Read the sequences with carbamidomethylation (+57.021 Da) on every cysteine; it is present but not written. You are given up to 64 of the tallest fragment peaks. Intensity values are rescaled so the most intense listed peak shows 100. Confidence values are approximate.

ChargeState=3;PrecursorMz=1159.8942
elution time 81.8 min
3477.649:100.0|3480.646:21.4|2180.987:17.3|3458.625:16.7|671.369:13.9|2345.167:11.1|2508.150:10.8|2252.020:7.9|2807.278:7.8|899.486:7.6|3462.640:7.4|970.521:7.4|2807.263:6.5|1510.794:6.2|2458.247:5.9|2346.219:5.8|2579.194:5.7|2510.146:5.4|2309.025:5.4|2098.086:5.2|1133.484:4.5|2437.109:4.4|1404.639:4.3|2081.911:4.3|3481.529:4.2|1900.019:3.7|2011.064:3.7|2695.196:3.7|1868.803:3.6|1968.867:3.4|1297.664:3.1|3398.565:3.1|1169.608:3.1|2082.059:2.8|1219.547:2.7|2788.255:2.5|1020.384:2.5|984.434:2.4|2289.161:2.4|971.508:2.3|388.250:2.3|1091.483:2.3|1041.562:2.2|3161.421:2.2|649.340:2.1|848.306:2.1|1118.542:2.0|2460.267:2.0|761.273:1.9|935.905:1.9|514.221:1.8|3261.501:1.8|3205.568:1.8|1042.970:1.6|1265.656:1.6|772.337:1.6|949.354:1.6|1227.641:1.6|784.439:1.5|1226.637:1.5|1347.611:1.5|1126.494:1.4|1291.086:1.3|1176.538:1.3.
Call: SADPQDM(ox)STALGW(kyn)STSNVVNVAGQAADLPDAAVAK
Match confidence: 0.85
Chemical formula: C145H233N41O56S; Calculated monoisotopic mass: 3476.6366 Da; Explained intensity: 68%; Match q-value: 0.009; Protein match: Uncharacterized protein (A0A6M4B9K2); Position in protein: 158-192
Assigned peaks:
3477.649:100.0 (p)|3480.646:21.4 (?)|2180.987:17.3 (b21)|3458.625:16.7 (?)|671.369:13.9 (y7)|2345.167:11.1 (y24)|2508.150:10.8 (b25)|2252.020:7.9 (b22)|2807.278:7.8 (b28)|899.486:7.6 (y9)|3462.640:7.4 (?)|970.521:7.4 (y10)|2807.263:6.5 (?)|1510.794:6.2 (y16)|2458.247:5.9 (y25)|2346.219:5.8 (?)|2579.194:5.7 (b26)|2510.146:5.4 (?)|2309.025:5.4 (b23)|2098.086:5.2 (y22)|1133.484:4.5 (b11)|2437.109:4.4 (b24)|1404.639:4.3 (?)|2081.911:4.3 (b20)|3481.529:4.2 (?)|1900.019:3.7 (?)|2011.064:3.7 (y21)|2695.196:3.7 (?)|1868.803:3.6 (b18)|1968.867:3.4 (?)|1297.664:3.1 (y14)|3398.565:3.1 (?)|1169.608:3.1 (y12)|2082.059:2.8 (?)|1219.547:2.7 (?)|2788.255:2.5 (?)|1020.384:2.5 (b10)|984.434:2.4 (?)|2289.161:2.4 (?)|971.508:2.3 (?)|388.250:2.3 (y4)|1091.483:2.3 (?)|1041.562:2.2 (y11)|3161.421:2.2 (b32)|649.340:2.1 (y14 2+)|848.306:2.1 (b8)|1118.542:2.0 (?)|2460.267:2.0 (?)|761.273:1.9 (b7)|935.905:1.9 (?)|514.221:1.8 (?)|3261.501:1.8 (?)|3205.568:1.8 (?)|1042.970:1.6 (?)|1265.656:1.6 (?)|772.337:1.6 (?)|949.354:1.6 (b9)|1227.641:1.6 (y13 iso1)|784.439:1.5 (?)|1226.637:1.5 (y13)|1347.611:1.5 (?)|1126.494:1.4 (b12-CH4SO)|1291.086:1.3 (?)|1176.538:1.3 (?).

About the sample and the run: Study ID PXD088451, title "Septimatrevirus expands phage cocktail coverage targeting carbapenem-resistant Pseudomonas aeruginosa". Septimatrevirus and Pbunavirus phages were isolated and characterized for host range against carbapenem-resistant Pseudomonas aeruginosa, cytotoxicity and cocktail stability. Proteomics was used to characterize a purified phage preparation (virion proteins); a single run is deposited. Proteolysis: trypsin. What were the spectra measured on? timsTOF HT.